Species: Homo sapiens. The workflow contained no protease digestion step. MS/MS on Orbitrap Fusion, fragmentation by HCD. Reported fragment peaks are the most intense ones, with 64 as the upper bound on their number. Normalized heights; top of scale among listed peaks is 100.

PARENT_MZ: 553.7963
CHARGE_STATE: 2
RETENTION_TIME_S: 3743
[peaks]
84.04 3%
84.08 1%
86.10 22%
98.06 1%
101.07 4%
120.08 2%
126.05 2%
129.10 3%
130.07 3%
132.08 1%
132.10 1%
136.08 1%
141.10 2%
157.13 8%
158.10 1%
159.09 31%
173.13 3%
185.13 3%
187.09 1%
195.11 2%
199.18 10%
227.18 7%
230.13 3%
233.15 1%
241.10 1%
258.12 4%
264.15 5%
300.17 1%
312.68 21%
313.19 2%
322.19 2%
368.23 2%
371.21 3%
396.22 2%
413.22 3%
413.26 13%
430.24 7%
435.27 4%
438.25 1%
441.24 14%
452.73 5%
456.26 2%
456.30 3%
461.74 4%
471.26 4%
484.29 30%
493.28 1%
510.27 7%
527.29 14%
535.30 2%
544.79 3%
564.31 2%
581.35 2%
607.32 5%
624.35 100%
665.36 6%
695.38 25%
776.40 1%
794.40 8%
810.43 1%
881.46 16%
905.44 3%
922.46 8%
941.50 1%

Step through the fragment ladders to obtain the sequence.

The 2+ precursor at m/z 553.7963 corresponds to a neutral mass of 1105.578 Da.

y series (read from the C-terminus; start 19.018, water plus a proton):
y2 322.19: +303.17 = maybe F + R; order not shown
y3 435.27: +113.08 = L/I
y4 564.31: +129.04 = E
y5 665.36: +101.05 = T
y6 794.40: +129.04 = E
y7 922.46: +128.06 = Q
Last y -> MH+ (whole peptide): 184.13 = maybe A + L/I; order not shown

The b-ion series, read from the N-terminus, with a start of 1.007 (one proton):
b2 185.13: +184.12 = maybe A + L/I; order not shown
b3 313.19: +128.06 = Q
b ion 941.50: +628.31 = residues not identified by this step
MH+ minus water minus the last b ion: 147.07 = F

b 941.50 plus y 322.19 differs from the neutral mass plus two protons by 156.10 = R

These singly charged ions give only part of the sequence: (184.12 Da)QETELRF. I and L are not distinguished.

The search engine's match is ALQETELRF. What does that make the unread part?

- AL: calculated 184.121, observed 184.12
Calculated mass 1105.577 Da; observed 1105.578 Da.

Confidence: 99%
Peak assignments:
m/z 84.04: imm. E-H2O
m/z 86.10: imm. L/I
m/z 101.07: imm. Q
m/z 120.08: imm. F
m/z 157.13: a2
m/z 185.13: b2
m/z 313.19: b3
m/z 322.19: y2
m/z 435.27: y3
m/z 452.73: y7-H2O^2
m/z 461.74: y7^2
m/z 471.26: b8^2
m/z 544.79: precursor-H2O^2
m/z 564.31: y4
m/z 665.36: y5
m/z 776.40: y6-H2O
m/z 794.40: y6
m/z 905.44: y7-NH3
m/z 922.46: y7
m/z 941.50: b8
Another precursor seems to contribute: LLWAPPPSRA (2+), giving b2 227.18, b3 413.26, y4 430.24, b4 484.29, y5 527.29, b5 581.35, y6 624.35, y7 695.38, y8 881.46